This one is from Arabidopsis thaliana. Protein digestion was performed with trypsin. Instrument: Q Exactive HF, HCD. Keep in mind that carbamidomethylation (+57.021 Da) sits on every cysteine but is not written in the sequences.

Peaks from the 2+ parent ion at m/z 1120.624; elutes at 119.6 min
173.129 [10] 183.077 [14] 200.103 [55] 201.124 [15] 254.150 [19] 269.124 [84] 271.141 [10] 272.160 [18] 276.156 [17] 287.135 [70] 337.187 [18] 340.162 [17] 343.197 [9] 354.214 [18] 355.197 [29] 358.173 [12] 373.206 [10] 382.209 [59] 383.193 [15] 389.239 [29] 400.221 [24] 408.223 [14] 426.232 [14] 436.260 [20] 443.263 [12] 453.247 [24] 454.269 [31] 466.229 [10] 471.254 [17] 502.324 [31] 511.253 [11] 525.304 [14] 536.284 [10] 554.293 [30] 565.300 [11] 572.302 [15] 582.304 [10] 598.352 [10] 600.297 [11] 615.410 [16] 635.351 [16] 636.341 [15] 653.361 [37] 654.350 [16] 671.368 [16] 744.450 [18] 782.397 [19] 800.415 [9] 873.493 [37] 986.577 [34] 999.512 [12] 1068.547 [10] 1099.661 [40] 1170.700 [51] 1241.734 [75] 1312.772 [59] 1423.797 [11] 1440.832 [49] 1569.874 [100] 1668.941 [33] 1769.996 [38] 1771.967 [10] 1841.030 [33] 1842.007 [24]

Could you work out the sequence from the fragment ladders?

Precursor (2+) at m/z 1120.624: neutral mass 2239.233 Da.

With water plus a proton (19.018) as the starting point, the y ladder from the C-terminus reads:
y2 276.156: +257.138 = possibly E + K, or R + T (order not shown)
y3 389.239: +113.083 = L/I
y4 502.324: +113.085 = L/I
y5 615.410: +113.086 = L/I
y6 744.450: +129.040 = E
y7 873.493: +129.043 = E
y8 986.577: +113.084 = L/I
y9 1099.661: +113.084 = L/I
y10 1170.700: +71.039 = A
y11 1241.734: +71.034 = A
y12 1312.772: +71.038 = A
y13 1440.832: +128.060 = Q
y14 1569.874: +129.042 = E
y15 1668.941: +99.067 = V
y16 1769.996: +101.055 = T
y17 1841.030: +71.034 = A
Delta (MH+ - last y): 399.21 = unidentified residues

Stepping through the b ions from the N-terminus, beginning from a proton (1.007):
b2 200.103: +199.096 = possibly A + Q (order not shown)
b3 287.135: +87.032 = S
b4 400.221: +113.086 = L/I
b5 471.254: +71.033 = A
b6 572.302: +101.048 = T
b7 671.368: +99.066 = V
b8 800.415: +129.047 = E
b10 999.512: +199.097 = possibly A + Q (order not shown)

Together the steps give [199.096]SLATVEQAAALLEELLL[257.138], with each open stretch written as its mass. I and L are not distinguished.

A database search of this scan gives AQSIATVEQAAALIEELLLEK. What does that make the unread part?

- AQ: calculated 199.096, observed 199.096
- EK: calculated 257.138, observed 257.138
Total: 2239.231 Da calculated, 2239.233 Da from the precursor.

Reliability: 0.99
Peak labels: 276.156 y2+, 389.239 y3+, 502.324 y4+, 615.410 y5+, 744.450 y6+, 873.493 y7+, 986.577 y8+, 1099.661 y9+, 1170.700 y10+, 1241.734 y11+, 1312.772 y12+, 1440.832 y13+, 1569.874 y14+, 1668.941 y15+, 1769.996 y16+, 1841.030 y17+, 200.103 b2+, 287.135 b3+, 400.221 b4+, 471.254 b5+, 572.302 b6+, 671.368 b7+, 800.415 b8+, 999.512 b10+, 1423.797 y13-NH3+, 183.077 b2-NH3+, 269.124 b3-H2O+, 382.209 b4-H2O+, 383.193 b4-NH3+, 453.247 b5-H2O+, 554.293 b6-H2O+, 653.361 b7-H2O+, 654.350 b7-NH3+, 782.397 b8-H2O+, 443.263 a5+, 173.129 internal SI-CO, 201.124 internal SI, 254.150 internal SIA-H2O, 271.141 internal QAA, 272.160 internal SIA, 373.206 internal SIAT